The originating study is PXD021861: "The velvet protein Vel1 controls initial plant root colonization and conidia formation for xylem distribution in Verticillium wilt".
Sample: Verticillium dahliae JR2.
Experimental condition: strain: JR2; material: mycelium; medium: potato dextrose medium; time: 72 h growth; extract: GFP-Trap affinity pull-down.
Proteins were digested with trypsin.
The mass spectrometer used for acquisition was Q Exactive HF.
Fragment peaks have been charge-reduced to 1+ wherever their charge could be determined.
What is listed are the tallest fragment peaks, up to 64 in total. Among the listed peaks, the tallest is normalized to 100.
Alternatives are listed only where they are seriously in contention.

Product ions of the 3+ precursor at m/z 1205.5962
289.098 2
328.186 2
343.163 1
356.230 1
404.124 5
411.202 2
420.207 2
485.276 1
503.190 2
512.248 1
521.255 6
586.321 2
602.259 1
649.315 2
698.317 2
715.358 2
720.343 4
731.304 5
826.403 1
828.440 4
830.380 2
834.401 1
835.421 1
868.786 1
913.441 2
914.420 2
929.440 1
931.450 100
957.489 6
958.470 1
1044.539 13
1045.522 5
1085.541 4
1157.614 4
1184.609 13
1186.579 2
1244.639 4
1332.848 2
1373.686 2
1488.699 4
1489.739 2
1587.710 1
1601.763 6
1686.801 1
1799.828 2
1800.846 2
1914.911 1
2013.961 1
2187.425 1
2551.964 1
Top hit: NKIETELEQVC(cam)QDVLDVLDESLIPNAQTGESK
Match confidence: 99%
PTMs: carbamidomethylation on C11; Chemical formula: C152H252N40O59S; Error: -0.0 ppm; Protein match: 14-3-3 domain-containing protein (BJF96_g7438, A0A2J8BWQ1)
Fragment matches:
y9+ 931.450
y10+ 1044.539
b10+ 1184.609
b8+ 957.489
y5+ 521.255
internal C(cam)QD 404.124
b7+ 828.440
y12+ 1244.639
y14+ 1488.699
b9+ 1085.541
y11+ 1157.614
y7+ 720.343
y9-H2O+ 913.441
y9-NH3+ 914.420
y13+ 1373.686
internal VC(cam)QD 503.190
b6+ 715.358
y6+ 649.315
y4+ 420.207
internal C(cam)Q 289.098
internal DVL 328.186
b5+ 586.321
b3+ 356.230
b17+ 2013.961
b14+ 1686.801
b13+ 1587.710
b16+ 1914.911
internal QDV 343.163
internal PNAQT 512.248
y8+ 834.401
b4+ 485.276